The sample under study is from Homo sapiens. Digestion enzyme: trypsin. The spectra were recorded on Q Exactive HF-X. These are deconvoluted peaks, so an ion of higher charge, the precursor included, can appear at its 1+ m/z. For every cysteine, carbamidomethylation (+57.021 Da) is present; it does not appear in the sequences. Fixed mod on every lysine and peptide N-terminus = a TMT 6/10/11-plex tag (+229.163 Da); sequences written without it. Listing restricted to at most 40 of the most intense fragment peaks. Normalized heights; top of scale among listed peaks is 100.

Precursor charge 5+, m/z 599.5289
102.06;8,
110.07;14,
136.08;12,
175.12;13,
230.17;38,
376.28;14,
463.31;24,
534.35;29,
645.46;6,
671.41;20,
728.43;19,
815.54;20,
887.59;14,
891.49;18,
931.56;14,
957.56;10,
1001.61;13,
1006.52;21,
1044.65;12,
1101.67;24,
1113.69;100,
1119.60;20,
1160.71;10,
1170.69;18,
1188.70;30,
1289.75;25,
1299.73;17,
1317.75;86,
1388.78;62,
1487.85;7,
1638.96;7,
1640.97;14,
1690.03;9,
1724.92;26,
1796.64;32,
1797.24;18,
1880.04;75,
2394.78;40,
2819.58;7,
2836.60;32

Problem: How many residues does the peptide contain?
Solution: Residues: 22.

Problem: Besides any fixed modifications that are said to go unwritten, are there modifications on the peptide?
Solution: Negative.

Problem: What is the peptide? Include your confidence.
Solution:
1. NKETLGSEAVSSNVIDYGHASK: near certain

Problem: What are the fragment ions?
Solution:
- b8, 1317.75
- b9, 1388.78
- cleaved tag, 230.17
- b7, 1188.70
- y3, 534.35
- a8, 1289.75
- y2, 463.31
- b6, 1101.67
- y7, 1006.52
- y8, 1119.60
- y4, 671.41
- y5, 728.43
- y6, 891.49
- b7-18, 1170.69
- b8-18, 1299.73
- y1, 376.28
- imm(H), 110.07
- b4, 931.56
- imm(Y), 136.08
- b5, 1044.65
- a7, 1160.71
- imm(E), 102.06
- b10, 1487.85

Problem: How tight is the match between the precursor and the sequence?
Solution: Theory gives m/z 599.5288; the error is then +0.2 ppm.